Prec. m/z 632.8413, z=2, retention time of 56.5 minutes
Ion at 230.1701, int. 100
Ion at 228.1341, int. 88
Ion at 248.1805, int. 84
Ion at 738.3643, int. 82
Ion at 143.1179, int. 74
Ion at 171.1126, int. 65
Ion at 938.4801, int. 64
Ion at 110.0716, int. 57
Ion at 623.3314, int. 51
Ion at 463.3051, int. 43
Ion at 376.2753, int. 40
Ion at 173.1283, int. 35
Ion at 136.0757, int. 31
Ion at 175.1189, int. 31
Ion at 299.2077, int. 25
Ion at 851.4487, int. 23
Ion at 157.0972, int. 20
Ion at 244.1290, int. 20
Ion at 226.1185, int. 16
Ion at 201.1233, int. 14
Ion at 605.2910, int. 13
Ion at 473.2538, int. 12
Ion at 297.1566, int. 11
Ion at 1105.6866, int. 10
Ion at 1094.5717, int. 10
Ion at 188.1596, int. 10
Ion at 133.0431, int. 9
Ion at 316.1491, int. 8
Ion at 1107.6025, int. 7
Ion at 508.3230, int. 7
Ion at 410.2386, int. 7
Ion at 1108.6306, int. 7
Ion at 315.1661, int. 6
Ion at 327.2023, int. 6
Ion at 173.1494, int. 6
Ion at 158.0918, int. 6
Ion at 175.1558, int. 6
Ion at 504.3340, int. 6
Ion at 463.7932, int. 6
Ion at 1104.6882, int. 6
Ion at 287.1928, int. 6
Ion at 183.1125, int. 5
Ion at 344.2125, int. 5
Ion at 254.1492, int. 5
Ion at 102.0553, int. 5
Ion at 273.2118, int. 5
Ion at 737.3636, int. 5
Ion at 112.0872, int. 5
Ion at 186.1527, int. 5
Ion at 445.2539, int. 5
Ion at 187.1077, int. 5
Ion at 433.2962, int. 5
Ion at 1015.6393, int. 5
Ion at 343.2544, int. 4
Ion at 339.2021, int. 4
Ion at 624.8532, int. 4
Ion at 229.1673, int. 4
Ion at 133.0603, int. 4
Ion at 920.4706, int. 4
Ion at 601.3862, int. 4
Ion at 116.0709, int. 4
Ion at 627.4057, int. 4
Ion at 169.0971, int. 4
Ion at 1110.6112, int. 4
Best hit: AVGVSIDC[Carbamidomethyl]SK[TMT6plex] 99%
Modifications: carbamidomethylation on C8 and a TMT 6/10/11-plex tag on K10; Elemental formula: C50[13C]4H94N13[15N]O18S; Explained intensity: 66%; Bond coverage: 8 of 9; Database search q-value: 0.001; From protein: Ig-like domain-containing protein (A0AAA9T0J6); Protein positions: 64-73; Protein's organism: Bos taurus; Stretches of unproven order: A1-V2
Peaks accounted for: 133.0431 -> imm. C(cam), 143.1179 -> a2, 157.0972 -> int(VG), 169.0971 -> int(VS-18), 171.1126 -> b2, 173.1283 -> int(SI-28), 183.1125 -> int(SI-18), 187.1077 -> int(VS), 201.1233 -> int(SI), 226.1185 -> int(GVS-18), 228.1341 -> b3, 230.1701 -> tag ion, 244.1290 -> int(GVS), 299.2077 -> a4, 316.1491 -> int(SID), 327.2023 -> b4, 376.2753 -> y1, 463.3051 -> y2, 623.3314 -> y3, 738.3643 -> y4, 851.4487 -> y5, 920.4706 -> y6-18, 938.4801 -> y6, 1094.5717 -> y8

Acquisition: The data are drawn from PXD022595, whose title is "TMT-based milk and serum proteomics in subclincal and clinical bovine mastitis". Origin (species): Bos taurus. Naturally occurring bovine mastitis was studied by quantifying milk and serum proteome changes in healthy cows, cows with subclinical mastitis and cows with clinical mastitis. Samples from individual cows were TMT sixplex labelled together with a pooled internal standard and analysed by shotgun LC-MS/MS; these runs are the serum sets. The sample: material: serum. The peptides result from digestion with trypsin. Analysis was carried out on Q Exactive.